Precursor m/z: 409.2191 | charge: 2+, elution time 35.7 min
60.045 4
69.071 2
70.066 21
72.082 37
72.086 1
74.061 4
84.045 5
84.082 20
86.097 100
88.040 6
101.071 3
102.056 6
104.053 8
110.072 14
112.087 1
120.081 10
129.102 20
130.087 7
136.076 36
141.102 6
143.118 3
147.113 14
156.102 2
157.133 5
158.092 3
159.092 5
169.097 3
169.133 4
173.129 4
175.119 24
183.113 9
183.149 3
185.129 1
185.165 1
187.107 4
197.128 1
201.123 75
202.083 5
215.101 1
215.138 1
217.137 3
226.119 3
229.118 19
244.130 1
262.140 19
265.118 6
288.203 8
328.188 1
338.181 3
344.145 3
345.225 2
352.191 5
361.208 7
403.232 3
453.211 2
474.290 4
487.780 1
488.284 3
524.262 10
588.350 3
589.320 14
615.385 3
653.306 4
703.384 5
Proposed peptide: DLDLVDK, 99%
Share of listed intensity explained: 58%
Bond coverage: 5 of 6
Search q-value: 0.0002
Protein match: Tetratricopeptide repeat protein (MXAN_4561, Q1D3P4)
Residues: 607-613
Taxon: Myxococcus xanthus
Measured neutral mass: 816.424 Da
Order not fixed by the main ion series: D1-L2
Marked peaks: 72.082 = imm. V, 84.082 = imm. K-NH3, 86.097 = imm. L/I, 88.040 = a1, 129.102 = y1-H2O, 130.087 = y1-NH3, 147.113 = y1, 187.107 = int(VD-CO), 201.123 = a2, 215.101 = int(VD), 229.118 = b2, 244.130 = y2-H2O, 262.140 = y2, 328.188 = int(DLV), 344.145 = b3, 361.208 = y3, 474.290 = y4, 589.320 = y5

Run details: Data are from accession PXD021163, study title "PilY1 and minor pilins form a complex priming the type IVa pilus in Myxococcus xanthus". Species: Myxococcus xanthus DK 1622. Experimental condition: strain: DK1622 derivative. Enzyme used for proteolysis: trypsin. Acquisition was done on Q Exactive.